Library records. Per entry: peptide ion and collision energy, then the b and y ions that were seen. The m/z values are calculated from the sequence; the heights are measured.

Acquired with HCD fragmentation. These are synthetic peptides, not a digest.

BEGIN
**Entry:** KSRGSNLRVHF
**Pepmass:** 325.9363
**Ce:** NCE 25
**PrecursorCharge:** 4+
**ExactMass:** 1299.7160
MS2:
166.086:0.330 y1
300.510:0.007 b8^3
303.145:0.022 y2
336.203:0.006 y5^2
362.537:0.018 y9^3
372.212:0.008 b7^2
379.220:0.035 b10^3
391.548:1.000 y10^3
393.224:0.006 y6^2
402.214:0.017 y3
436.741:0.011 y7^2
450.262:0.066 b8^2
465.251:0.018 y8^2
499.796:0.024 b9^2
558.315:0.006 y4
743.416:0.005 b7
END

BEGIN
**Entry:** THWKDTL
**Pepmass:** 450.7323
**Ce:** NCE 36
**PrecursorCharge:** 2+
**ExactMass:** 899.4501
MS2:
132.102:0.200 y1
233.150:0.129 y2
239.114:1.000 b2
334.661:0.151 b5^2
385.185:0.075 b6^2
400.208:0.255 y6^2
425.193:0.223 b3
476.271:0.176 y4
553.288:0.014 b4
662.351:0.166 y5
668.315:0.081 b5
769.363:0.026 b6
END

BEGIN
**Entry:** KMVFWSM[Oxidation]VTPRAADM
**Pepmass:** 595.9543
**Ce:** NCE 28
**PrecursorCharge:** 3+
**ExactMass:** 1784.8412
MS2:
150.058:0.269 y1
265.085:0.073 y2
330.660:0.050 y6^2
359.211:0.114 b3
381.184:0.164 y7^2
463.717:0.081 b7^2
506.280:0.155 b4
563.775:0.254 b9^2
612.301:0.084 b10^2
660.313:1.000 y6
692.359:0.153 b5
761.361:0.877 y7
779.391:0.205 b6
818.902:0.274 b14^2
860.429:0.330 y8
926.426:0.241 b7
END

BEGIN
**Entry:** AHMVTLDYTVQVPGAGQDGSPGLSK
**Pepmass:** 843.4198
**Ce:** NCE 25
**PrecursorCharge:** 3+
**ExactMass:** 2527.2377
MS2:
147.113:0.011 y1
209.103:0.031 b2
234.145:0.043 y2
340.144:0.024 b3
439.212:0.028 b4
466.221:0.025 b8^2
501.303:0.128 y5
508.754:0.024 y11^2
516.745:0.105 b9^2
566.279:0.058 b10^2
585.791:0.975 y13^2
630.308:0.102 b11^2
635.325:0.115 y14^2
645.357:0.063 y7
653.344:0.033 b6
679.842:0.090 b12^2
699.355:0.018 y15^2
760.384:0.031 y8
768.371:0.086 b7
888.442:0.019 y9
931.434:0.102 b8
938.458:0.015 y19^2
945.464:0.094 y10
1014.478:0.128 b20^2
1016.501:0.036 y11
1032.482:0.169 b9
1073.522:0.063 y12
1131.550:0.064 b10
1170.575:1.000 y13
1259.609:0.168 b11
1269.643:0.054 y14
1358.677:0.186 b12
1397.702:0.025 y15
END

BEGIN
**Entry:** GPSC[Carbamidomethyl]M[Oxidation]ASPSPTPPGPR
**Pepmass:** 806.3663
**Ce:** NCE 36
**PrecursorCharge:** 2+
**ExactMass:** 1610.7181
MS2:
155.081:0.086 b2
242.114:0.035 b3
402.144:0.031 b4
426.246:0.058 y4
523.299:0.370 y5
721.399:0.173 y7
808.431:0.061 y8
905.484:1.000 y9
992.516:0.391 y10
1063.553:0.273 y11
END